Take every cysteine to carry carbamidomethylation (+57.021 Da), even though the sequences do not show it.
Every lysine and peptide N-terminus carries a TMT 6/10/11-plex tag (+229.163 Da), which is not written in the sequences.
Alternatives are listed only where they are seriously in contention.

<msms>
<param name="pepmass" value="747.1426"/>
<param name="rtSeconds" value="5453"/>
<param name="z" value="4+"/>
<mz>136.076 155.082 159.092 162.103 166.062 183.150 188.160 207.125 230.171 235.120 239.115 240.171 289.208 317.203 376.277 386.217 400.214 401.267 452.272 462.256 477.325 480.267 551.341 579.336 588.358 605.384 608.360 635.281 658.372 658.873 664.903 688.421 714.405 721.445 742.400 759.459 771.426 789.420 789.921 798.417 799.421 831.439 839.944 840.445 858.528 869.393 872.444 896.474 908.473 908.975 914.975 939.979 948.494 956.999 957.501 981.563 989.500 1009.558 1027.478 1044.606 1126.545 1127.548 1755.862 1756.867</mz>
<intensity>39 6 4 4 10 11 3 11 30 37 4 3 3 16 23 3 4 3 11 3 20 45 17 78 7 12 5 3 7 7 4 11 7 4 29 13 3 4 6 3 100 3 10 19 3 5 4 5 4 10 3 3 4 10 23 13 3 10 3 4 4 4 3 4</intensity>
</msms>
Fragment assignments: 136.08 -> imm(Y), 155.08 -> int. GP, 159.09 -> imm(W), 207.13 -> int. PH-CO, 230.17 -> tag ion, 235.12 -> int. PH, 239.12 -> int. HT, 289.21 -> a1, 317.20 -> b1, 376.28 -> y1, 452.27 -> a2, 462.26 -> b2-H2O, 477.33 -> y2, 480.27 -> b2, 551.34 -> a3, 579.34 -> b3, 588.36 -> y3-NH3, 605.38 -> y3, 688.42 -> y4-CH4SO, 714.41 -> a4, 742.40 -> b4, 759.46 -> y5-CH4SO, 771.43 -> a5, 799.42 -> b5, 858.53 -> y6-CH4SO, 896.47 -> b6, 981.56 -> a7, 1009.56 -> b7, 1044.61 -> y7-CH4SO
Sequence: SYVYGPIPHTFDRDWVAM[Oxidation]QTK, 99%
Formula: C132[13C]8H207N31[15N]2O37S
Precursor error: +5.1 ppm
Intensity explained: 74%
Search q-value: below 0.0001
Taxon: Mus musculus
Measured neutral mass: 2984.541 Da
Residues the ladder does not order: P8-M18

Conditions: Sample source (organism): Mus musculus. The protein sample was treated with trypsin for digestion. Acquisition was done on Orbitrap Fusion Lumos.